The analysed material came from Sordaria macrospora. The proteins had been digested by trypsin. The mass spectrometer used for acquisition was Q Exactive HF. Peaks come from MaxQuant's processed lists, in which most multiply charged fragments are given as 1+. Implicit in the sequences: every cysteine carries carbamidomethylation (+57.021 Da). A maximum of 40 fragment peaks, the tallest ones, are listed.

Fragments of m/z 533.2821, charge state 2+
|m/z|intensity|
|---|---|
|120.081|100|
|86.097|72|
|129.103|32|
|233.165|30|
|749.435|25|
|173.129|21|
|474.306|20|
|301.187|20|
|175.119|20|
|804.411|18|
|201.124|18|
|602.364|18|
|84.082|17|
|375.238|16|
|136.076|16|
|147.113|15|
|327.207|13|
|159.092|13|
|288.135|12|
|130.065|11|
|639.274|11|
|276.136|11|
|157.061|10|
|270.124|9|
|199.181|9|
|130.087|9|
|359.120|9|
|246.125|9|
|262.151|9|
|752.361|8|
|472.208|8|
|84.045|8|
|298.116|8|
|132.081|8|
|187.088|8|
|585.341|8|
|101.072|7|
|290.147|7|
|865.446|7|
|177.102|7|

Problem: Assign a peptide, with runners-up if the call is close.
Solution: SLLLSFDDR - 90%

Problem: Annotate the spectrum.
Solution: 175.12 y1, 290.15 y2, 639.27 y5, 752.36 y6, 865.45 y7, 201.12 b2, 173.13 a2, 86.10 immonium L/I, 120.08 immonium F
Probable co-eluting peptide: EWFQVLSR, charge 2, m/z 532.78; its peaks: 262.15 y2, 375.24 y3, 474.31 y4, 602.36 y5, 749.44 y6